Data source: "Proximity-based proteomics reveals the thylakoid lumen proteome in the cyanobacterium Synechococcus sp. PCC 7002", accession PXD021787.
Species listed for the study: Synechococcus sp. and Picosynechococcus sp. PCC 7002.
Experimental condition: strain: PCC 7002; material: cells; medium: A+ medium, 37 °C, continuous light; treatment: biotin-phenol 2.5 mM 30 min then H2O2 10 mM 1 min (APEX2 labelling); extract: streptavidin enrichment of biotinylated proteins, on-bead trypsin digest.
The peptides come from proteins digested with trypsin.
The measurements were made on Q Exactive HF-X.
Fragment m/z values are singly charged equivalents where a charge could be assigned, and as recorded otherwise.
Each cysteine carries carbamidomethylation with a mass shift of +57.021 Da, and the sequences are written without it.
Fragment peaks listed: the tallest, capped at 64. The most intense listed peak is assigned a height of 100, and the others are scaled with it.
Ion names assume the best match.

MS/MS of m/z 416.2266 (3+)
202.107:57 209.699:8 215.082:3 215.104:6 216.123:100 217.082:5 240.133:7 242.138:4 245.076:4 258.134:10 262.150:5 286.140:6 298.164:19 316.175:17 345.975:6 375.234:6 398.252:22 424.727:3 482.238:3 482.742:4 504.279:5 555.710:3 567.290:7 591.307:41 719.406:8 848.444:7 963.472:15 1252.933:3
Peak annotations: y2 (262.150) | int AVD (286.140) | y3 (375.234) | y7²⁺ (424.727) | y8²⁺ (482.238) | y8²⁺ isotope (482.742) | y4 (504.279) | y10²⁺ (567.290) | y5 (591.307) | y6 (719.406) | y7 (848.444) | y8 (963.472)
Peptide: IAVDEKSELSR 99%
Elemental formula: C52H91N15O20 | Calculated monoisotopic mass: 1245.6565 Da | Precursor error: +1.2 ppm | Bonds covered: 8 of 10 | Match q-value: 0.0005 | Source protein: Circadian clock oscillator protein KaiC (kaiC, Q6L8L5) | Neutral mass: 1245.658 Da | Order not fixed by the main ion series: A2-V3, S10-R11